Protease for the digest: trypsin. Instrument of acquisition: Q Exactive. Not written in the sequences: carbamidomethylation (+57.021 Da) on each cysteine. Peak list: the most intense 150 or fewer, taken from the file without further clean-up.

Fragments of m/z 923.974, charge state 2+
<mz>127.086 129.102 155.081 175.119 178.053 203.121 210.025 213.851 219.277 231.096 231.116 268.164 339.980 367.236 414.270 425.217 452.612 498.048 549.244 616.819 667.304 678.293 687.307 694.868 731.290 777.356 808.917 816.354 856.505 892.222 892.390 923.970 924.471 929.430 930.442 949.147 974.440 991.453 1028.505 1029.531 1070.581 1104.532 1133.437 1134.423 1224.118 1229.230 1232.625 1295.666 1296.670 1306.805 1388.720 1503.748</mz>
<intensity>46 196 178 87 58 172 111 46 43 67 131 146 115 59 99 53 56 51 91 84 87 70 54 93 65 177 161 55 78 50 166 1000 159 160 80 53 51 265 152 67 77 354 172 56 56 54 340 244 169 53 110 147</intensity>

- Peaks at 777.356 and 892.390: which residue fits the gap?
  The gap is 115.034, which matches aspartate (D), residue mass 115.027.

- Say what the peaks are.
  175.119 = y1 | 549.244 = y4 | 678.293 = y5 | 777.356 = y6 | 892.390 = y7 | 991.453 = y8 | 1104.532 = y9 | 1232.625 = y10 | 616.819 = y10(2+) | 1388.720 = y12 | 694.868 = y12(2+) | 1503.748 = y13 | 808.917 = y14(2+) | 231.116 = b2 | 856.505 = b8 | 1070.581 = b10 | 974.440 = y8-NH3 | 203.121 = a2 | 923.970 = precursor(2+) | 924.471 = precursor(2+) 13C

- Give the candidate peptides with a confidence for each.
  MVLDGVKLVDVECVDR
Match probability: 99%

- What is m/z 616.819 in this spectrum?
  m/z 616.819 is assigned as y10(2+), that is, the last 10 residues (KLVDVECVDR), charge 2+.

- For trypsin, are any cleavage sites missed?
  Count: 1. Location: after K7.